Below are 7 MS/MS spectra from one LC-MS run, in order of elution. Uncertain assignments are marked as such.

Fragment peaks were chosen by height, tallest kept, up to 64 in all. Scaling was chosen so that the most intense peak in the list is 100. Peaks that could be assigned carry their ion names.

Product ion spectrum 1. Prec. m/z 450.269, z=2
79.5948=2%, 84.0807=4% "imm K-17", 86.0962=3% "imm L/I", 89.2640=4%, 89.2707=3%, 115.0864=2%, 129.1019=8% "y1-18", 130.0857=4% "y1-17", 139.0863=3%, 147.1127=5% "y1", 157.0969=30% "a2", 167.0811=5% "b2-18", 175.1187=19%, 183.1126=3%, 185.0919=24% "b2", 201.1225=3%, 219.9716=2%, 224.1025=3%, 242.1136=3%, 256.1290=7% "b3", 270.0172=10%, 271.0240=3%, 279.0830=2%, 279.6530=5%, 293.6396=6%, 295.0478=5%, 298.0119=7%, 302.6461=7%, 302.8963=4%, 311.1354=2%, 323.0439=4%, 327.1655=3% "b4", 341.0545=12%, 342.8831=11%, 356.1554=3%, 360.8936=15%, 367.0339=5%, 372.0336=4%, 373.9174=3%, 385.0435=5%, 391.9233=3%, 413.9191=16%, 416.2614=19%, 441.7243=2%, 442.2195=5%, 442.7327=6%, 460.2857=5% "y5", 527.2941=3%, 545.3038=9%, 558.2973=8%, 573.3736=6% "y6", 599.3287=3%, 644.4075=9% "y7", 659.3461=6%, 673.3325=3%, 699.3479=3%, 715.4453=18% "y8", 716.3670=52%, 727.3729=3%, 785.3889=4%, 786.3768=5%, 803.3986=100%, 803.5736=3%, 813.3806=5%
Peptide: [Acetyl]-AAAALAGGKK
Posterior probability: 80%
Lower-ranked matches: n/a

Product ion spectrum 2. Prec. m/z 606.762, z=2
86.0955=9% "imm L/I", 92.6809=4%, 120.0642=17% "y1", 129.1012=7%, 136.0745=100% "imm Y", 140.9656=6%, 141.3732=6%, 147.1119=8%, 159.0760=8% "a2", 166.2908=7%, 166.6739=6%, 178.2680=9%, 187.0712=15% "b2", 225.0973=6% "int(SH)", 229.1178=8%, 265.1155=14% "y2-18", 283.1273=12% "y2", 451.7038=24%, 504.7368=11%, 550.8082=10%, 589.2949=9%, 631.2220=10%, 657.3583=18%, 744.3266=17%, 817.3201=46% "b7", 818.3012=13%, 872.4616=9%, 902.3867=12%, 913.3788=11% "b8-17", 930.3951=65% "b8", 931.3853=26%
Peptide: ADYESHNLYT
Posterior probability: 70%
Lower-ranked matches: n/a

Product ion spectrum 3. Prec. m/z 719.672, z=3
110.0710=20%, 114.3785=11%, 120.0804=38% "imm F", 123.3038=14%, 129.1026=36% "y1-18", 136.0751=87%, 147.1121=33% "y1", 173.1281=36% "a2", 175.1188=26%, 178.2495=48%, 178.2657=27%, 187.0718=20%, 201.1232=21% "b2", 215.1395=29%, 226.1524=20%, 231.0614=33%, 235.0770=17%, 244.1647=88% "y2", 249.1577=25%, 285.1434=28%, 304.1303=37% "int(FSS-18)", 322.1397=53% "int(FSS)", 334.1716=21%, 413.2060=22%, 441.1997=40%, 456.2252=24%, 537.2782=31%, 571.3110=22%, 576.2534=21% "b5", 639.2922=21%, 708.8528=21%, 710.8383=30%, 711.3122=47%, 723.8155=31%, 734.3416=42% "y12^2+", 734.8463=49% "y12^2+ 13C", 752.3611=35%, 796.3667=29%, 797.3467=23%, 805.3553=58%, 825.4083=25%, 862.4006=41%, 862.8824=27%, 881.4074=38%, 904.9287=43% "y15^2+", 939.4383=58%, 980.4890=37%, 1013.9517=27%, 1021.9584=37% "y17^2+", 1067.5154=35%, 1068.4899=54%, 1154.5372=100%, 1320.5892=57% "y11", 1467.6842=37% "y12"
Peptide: ISM[Oxidation]NNIFSSDETENKWPK at M+1
Posterior probability: 90%
Lower-ranked matches: n/a
Matched intensity: 32% | Bonds covered: 8 of 17 | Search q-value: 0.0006

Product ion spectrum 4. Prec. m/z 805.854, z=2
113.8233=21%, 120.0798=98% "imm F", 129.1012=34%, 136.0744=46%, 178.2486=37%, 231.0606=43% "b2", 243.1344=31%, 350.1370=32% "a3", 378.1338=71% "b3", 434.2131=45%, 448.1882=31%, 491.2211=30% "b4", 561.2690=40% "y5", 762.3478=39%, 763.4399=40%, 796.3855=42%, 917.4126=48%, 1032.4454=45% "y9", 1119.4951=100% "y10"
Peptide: DDFLSDLDQENNGK at M+1
Posterior probability: 90%
Lower-ranked matches: n/a
Matched intensity: 53% | Bonds covered: 5 of 13 | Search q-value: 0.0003

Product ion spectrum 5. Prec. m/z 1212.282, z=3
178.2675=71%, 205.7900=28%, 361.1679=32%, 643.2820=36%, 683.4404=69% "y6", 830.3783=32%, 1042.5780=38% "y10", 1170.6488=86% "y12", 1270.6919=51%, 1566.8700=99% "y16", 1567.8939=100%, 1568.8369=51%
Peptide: VSGSIAIC[+71.0371]GTDYPGSENM[+15.9949]VVPTVVGAGSSQPINVIK at M+1
Posterior probability: 55%
Lower-ranked matches: VSGSIAIC[+71.0371]GTDYP[+15.9949]GSENMVVPTVVGAGSSQPINVIK at M+1 (prob. 5%)
Same sequence; the site is what is uncertain.

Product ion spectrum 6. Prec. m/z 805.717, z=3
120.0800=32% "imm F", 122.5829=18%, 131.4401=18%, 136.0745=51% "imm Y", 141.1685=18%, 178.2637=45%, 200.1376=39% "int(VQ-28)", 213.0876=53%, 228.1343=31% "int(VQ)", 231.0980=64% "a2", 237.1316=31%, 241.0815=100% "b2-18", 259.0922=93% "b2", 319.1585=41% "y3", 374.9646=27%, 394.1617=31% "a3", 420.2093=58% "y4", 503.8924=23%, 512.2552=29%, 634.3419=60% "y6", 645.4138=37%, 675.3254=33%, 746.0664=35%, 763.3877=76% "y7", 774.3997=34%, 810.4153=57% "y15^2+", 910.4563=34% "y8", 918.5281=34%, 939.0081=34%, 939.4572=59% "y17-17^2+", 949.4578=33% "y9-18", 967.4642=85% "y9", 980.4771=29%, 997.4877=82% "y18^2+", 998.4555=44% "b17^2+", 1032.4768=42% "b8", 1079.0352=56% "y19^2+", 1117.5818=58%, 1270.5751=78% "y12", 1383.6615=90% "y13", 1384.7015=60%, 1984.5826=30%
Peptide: [Acetyl]-DTYVQFHVLSDTGFETLTGDK
Posterior probability: 65%
Lower-ranked matches: n/a

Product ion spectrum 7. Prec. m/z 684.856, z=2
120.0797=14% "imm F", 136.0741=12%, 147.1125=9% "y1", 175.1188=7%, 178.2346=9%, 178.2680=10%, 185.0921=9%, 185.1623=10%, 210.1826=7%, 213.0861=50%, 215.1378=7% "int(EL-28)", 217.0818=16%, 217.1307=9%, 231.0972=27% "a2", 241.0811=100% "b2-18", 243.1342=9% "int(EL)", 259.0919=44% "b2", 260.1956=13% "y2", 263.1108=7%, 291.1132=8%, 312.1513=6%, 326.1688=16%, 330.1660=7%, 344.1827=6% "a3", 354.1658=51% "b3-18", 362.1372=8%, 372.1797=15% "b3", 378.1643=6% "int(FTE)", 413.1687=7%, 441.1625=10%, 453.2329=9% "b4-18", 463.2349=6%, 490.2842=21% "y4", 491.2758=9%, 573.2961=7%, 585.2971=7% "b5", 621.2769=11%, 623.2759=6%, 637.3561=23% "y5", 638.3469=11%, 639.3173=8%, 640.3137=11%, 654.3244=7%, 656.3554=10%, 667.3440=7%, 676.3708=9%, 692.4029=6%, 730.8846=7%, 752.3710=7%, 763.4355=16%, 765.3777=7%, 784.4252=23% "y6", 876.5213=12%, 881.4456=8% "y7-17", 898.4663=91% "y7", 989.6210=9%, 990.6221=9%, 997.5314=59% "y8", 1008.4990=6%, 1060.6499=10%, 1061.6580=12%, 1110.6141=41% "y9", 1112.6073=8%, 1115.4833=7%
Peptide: [Acetyl]-SELVNFFTELK
Posterior probability: 75%
Lower-ranked matches: n/a

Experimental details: The sample: organism: Saccharomyces cerevisiae. Digestion of the proteins employed trypsin. Ion dissociation was performed by HCD.